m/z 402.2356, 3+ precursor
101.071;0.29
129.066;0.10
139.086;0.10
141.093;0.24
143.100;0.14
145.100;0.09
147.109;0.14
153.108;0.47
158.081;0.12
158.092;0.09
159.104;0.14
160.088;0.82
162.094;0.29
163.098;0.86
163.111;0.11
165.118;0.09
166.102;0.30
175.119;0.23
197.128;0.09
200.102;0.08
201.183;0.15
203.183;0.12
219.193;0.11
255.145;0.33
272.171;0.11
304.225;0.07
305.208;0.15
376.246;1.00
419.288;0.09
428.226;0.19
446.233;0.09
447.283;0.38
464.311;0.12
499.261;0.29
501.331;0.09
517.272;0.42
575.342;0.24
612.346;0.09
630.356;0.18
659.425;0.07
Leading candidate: [+304.2054]-AAQIASSPR
Est. probability: 0.99
Modified residues: an iTRAQ 8-plex tag on the N-terminus; Chemical formula: C44[13C]7H89N16[15N]O16; Calculated monoisotopic mass: 1203.6878 Da; Precursor error: -2.4 ppm; Cleavages seen: 7 of 8; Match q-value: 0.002; Source protein: Photosystem I iron-sulfur center (psaC, B0JJ37); Protein's organism: Microcystis aeruginosa; Order not fixed by the main ion series: none
Fragment annotation: 175.119 y1, 272.171 y2, 446.233 y4, 517.272 y5, 630.356 y6, 376.246 b1, 447.283 b2, 575.342 b3, 158.092 y1-NH3, 255.145 y2-NH3, 428.226 y4-H2O, 499.261 y5-H2O, 612.346 y6-H2O, 419.288 a2, 200.102 AQ internal, 101.071 immonium Q

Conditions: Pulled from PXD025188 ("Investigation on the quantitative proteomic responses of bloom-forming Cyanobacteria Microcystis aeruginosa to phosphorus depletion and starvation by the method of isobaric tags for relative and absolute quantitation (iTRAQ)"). The origin of the sample is Microcystis aeruginosa. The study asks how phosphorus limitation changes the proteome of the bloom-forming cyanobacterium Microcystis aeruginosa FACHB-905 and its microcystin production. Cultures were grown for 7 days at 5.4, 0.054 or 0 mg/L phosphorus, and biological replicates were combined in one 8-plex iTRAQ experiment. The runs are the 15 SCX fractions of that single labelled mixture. Sample conditions: strain: FACHB-905; material: cells; medium: BG-11 with varied phosphorus; time: 7 days; mixed conditions: phosphorus 5.4 mg/L (2 replicates), 0.054 mg/L (3 replicates), 0 mg/L (3 replicates); fraction: SCX fraction 6. The enzyme used for digestion was trypsin. The instrument was Q Exactive HF, and the fragmentation method was HCD.